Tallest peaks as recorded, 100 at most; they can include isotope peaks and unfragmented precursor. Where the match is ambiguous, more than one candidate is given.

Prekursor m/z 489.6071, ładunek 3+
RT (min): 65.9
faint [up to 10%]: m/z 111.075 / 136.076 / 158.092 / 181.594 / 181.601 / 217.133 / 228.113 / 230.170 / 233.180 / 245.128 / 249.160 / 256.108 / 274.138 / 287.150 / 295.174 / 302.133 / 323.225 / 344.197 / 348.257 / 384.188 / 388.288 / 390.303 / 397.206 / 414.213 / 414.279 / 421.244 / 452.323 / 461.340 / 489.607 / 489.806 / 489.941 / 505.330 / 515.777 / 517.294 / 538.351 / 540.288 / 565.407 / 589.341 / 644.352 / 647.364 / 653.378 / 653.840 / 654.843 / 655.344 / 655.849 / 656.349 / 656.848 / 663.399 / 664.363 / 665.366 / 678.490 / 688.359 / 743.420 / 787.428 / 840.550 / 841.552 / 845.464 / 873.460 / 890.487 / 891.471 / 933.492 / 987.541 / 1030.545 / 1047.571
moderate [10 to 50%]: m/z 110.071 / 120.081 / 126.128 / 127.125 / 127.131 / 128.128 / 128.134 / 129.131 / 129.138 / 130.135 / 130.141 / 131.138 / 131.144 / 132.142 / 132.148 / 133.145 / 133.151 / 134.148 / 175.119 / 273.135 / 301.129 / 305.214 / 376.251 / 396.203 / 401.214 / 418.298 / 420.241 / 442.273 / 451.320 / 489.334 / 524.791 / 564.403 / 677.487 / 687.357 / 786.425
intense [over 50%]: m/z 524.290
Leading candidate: [+304.2071]-DPFVFRPER
Confidence: 0.99
Not ruled out: none
Modified residues: a TMTpro tag on the N-terminus; Molecular formula: C62[13C]7H104N16[15N]2O17; Theoretical neutral mass: 1465.8002 Da; Error: -0.5 ppm; Backbone bonds with an ion: 5 of 8; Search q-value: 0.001; Observed mass: 1465.799 Da
Marked peaks:
120.081,Imm-F
126.128,reporter
127.125,reporter
127.131,reporter
128.128,reporter
128.134,reporter
129.131,reporter
129.138,reporter
130.135,reporter
130.141,reporter
131.138,reporter
131.144,reporter
132.142,reporter
132.148,reporter
133.145,reporter
133.151,reporter
134.148,reporter
158.092,y1-NH3
175.119,y1
217.133,internal PF-CO
245.128,internal PF
305.214,intact tag
344.197,internal PFV
384.188,y3-NH3
401.214,y3
420.241,b1
421.244,b1 isotope
489.607,precursor+++
489.941,precursor+++ isotope
515.777,y8-NH3++
517.294,b2
524.290,y8++
524.791,y8++ isotope
540.288,y4-NH3
647.364,internal PFVFR
664.363,b3
665.366,b3 isotope
687.357,y5-NH3
688.359,y5-NH3 isotope
786.425,y6-NH3
787.428,y6-NH3 isotope
933.492,y7-NH3
1030.545,y8-NH3
1047.571,y8

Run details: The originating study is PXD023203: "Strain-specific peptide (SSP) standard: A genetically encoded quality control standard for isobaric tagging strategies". Sample origin: Mus musculus. The sample: material: liver; mixed channels: liver from 8 mouse strains (129S1/SvImJ, A/J, C57BL/6J, CAST/EiJ, NOD/ShiLtJ, NZO/HlLtJ, PWK/PhJ, WSB/EiJ). The protein sample was treated with trypsin for digestion. Instrument: Orbitrap Eclipse (fragmentation by HCD).